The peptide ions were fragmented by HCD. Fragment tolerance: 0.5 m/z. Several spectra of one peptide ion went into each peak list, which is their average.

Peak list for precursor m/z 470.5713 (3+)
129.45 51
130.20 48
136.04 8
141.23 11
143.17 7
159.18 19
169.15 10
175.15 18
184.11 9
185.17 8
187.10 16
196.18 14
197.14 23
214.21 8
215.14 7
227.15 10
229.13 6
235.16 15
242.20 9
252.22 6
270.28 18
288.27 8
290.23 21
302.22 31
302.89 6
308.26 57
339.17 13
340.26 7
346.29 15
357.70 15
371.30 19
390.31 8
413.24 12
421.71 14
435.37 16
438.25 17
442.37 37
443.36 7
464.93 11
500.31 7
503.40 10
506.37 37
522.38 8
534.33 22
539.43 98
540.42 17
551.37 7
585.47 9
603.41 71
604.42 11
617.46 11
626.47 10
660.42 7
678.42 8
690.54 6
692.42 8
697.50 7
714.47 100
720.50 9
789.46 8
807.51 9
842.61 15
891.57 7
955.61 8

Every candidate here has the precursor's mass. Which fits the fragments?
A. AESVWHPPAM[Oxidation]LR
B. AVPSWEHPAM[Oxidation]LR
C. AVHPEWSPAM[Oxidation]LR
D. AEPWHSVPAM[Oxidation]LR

Selected: C, AVHPEWSPAM[Oxidation]LR.

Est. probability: 99%
Fragment matches: 143.17 a2, 159.18 imm. W, 175.15 y1, 270.28 y2-H2O, 288.27 y2, 290.23 b3-H2O, 302.22 y5 2+, 308.26 b3, 435.37 y3, 464.93 prec-H2O 3+, 503.40 y8 2+, 506.37 y4, 534.33 b5, 603.41 y5, 604.42 y5 iso1, 690.54 y6, 720.50 b6, 789.46 b7-H2O, 807.51 b7